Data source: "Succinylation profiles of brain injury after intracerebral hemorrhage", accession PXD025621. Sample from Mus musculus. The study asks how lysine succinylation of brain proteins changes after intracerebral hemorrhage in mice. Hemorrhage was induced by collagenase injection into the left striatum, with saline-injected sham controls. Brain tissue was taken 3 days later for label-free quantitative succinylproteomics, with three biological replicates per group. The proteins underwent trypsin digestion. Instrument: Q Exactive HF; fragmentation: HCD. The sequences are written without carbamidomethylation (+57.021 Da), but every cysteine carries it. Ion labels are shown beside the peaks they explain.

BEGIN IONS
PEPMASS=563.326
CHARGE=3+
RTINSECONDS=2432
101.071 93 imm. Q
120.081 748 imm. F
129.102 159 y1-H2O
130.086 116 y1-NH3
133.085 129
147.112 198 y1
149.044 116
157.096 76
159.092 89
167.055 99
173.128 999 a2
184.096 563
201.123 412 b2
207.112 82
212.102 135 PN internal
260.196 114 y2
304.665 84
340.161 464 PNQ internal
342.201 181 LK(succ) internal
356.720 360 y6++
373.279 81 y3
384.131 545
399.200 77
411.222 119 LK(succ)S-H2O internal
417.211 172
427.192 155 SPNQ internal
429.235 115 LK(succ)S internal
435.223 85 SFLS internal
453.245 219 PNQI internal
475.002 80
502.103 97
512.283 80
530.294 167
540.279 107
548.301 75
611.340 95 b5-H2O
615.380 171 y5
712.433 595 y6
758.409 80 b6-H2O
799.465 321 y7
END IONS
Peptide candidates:
1. TVLK(succ)SFLSPNQILK, 0.99
Modified residues: succinylation on K4
Theoretical neutral mass: 1686.9556 Da
Organism: Mus musculus
Observed mass: 1686.956 Da
Residues whose order the peaks leave open: T1-V2, L3-L7, N10-Q11